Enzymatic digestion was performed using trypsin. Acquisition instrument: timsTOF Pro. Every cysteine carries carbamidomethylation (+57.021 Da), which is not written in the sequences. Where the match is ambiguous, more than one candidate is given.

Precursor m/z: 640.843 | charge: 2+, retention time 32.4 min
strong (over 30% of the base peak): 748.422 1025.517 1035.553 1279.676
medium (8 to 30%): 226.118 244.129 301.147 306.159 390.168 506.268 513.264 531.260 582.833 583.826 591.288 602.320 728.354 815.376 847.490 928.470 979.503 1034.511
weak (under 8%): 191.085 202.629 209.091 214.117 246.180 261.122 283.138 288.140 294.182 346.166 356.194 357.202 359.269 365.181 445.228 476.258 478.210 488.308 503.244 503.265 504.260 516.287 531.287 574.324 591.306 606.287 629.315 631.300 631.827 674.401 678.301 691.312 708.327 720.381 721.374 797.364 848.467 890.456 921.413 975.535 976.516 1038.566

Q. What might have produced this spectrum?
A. VGVPISHLGDMR
Reliability: very high

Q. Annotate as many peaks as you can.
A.
y2 306.159
y4 478.210
y9-H2O^2+ 504.260
y9^2+ 513.264
y5 591.288
y11^2+ 591.306
p-H2O^2+ 631.827
y6 728.354
y7-H2O 797.364
y7 815.376
y8 928.470
b10 975.535
y9 1025.517
Likely co-fragmented peptide: DKGMVPYEIVK (2+), giving b2 244.129, y2 246.180, y4 488.308, b5 531.260, y6 748.422, y7 847.490, y9 1035.553